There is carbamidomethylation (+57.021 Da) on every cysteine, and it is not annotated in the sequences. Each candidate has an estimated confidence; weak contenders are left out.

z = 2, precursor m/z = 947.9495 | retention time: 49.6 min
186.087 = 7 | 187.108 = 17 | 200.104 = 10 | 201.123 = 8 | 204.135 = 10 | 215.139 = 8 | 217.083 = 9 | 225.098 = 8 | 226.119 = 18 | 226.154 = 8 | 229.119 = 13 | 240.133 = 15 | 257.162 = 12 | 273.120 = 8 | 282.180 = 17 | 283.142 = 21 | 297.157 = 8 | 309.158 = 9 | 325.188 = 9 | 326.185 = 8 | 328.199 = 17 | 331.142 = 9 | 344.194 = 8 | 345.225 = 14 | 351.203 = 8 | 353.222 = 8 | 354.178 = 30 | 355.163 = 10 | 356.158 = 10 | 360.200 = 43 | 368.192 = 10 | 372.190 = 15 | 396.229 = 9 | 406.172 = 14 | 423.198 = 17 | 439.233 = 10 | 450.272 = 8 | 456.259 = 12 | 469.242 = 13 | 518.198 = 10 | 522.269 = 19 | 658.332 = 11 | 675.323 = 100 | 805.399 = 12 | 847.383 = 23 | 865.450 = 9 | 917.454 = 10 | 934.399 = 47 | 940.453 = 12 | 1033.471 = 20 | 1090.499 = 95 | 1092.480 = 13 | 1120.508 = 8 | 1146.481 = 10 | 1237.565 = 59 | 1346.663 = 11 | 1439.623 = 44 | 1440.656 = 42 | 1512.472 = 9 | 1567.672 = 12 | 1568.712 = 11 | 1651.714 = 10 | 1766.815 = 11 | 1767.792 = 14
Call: KGAAQW[Oxidation]FGVSGDWEGQR [0.90]
Modified residues: oxidation on W6
Explained intensity: 54%
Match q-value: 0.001
Source protein: Inactive rhomboid protein 2 (RHBDF2, Q6PJF5)
Organism: Homo sapiens
Peak identities: 360.20 y3, 675.32 y5, 847.38 y7, 934.40 y8, 1033.47 y9, 1090.50 y10, 1237.57 y11, 1439.62 y12, 1567.67 y13, 1766.82 y16, 257.16 b3, 328.20 b4, 456.26 b5, 658.33 b6, 805.40 b7, 240.13 b3-17, 439.23 b5-17, 423.20 b8-17^2, 186.09 internal GQ, 187.11 internal VS, 200.10 internal AQ, 331.14 internal QW[Oxidation]

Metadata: The sample originates from Homo sapiens. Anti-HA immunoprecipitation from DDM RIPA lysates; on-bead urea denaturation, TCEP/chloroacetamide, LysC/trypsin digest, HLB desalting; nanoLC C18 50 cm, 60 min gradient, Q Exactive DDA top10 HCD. Sample details: material: cells (anti-HA immunoprecipitate); genotype: HA-iRhom2 wild type; treatment: GFP control; medium: DMEM high glucose with 10% FBS; extract: anti-HA pull-down, on-bead tryptic digest. Enzyme: trypsin. Mass spectrometer Q Exactive, fragmentation HCD.